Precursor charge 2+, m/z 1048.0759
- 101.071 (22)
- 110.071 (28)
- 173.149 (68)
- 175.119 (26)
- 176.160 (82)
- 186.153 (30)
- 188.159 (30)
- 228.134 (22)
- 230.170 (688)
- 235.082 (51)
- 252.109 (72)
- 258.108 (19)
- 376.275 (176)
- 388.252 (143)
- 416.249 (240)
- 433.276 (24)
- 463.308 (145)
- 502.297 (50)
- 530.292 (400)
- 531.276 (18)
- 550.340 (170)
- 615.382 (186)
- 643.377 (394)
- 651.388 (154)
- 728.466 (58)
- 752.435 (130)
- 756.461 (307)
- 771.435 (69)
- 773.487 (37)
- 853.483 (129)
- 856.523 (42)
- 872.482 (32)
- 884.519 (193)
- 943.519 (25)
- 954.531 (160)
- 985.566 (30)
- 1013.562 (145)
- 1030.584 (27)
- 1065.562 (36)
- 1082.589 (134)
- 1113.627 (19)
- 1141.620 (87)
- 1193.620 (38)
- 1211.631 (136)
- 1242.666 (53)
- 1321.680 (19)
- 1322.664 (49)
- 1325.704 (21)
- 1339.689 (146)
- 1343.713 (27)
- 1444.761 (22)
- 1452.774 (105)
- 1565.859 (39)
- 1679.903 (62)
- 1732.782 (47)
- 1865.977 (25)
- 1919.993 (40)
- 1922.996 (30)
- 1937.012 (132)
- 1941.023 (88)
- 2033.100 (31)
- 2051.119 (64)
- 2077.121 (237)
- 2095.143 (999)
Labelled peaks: 101.071 = immonium Q, 228.134 = NL internal, 230.170 = tag ion, 258.108 = QQ(+0.98) internal, 376.275 = y1, 388.252 = a1, 416.249 = b1, 463.308 = y2, 502.297 = a2, 530.292 = b2, 550.340 = y3, 615.382 = a3, 643.377 = b3, 651.388 = y4, 728.466 = a4, 752.435 = y5, 756.461 = b4, 853.483 = y6, 856.523 = a5, 884.519 = b5, 954.531 = y7, 985.566 = a6, 1013.562 = b6, 1065.562 = y8-NH3, 1082.589 = y8, 1113.627 = a7, 1141.620 = b7, 1193.620 = y9-H2O, 1211.631 = y9, 1242.666 = b8, 1321.680 = y10-H2O, 1322.664 = y10-NH3, 1325.704 = b9-H2O, 1339.689 = y10, 1343.713 = b9, 1444.761 = b10, 1452.774 = y11, 1565.859 = y12, 1679.903 = y13, 2095.143 = prec
First choice: (+229.16)-WNLLQQ(+0.98)QTTTTSSK(+229.16), probability 99%
PTMs: a TMT 6/10/11-plex tag on the N-terminus, deamidation on Q6 and a TMT 6/10/11-plex tag on K14
Molecular formula: C86[13C]8H153N21[15N]2O30
Theoretical neutral mass: 2094.1363 Da
Precursor error: +0.5 ppm
Share of listed intensity explained: 82%
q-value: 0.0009
Observed mass: 2094.137 Da
Order not fixed by the main ion series: none

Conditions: Material from Homo sapiens was analysed. Conditions of this sample: material: esophageal biopsy; multiplexed: Barrett's esophagus, paired adjacent normal and non-Barrett's control biopsies. Enzyme: trypsin. MS instrument: Q Exactive HF-X. Fragment m/z values are singly charged equivalents where a charge could be assigned, and as recorded otherwise.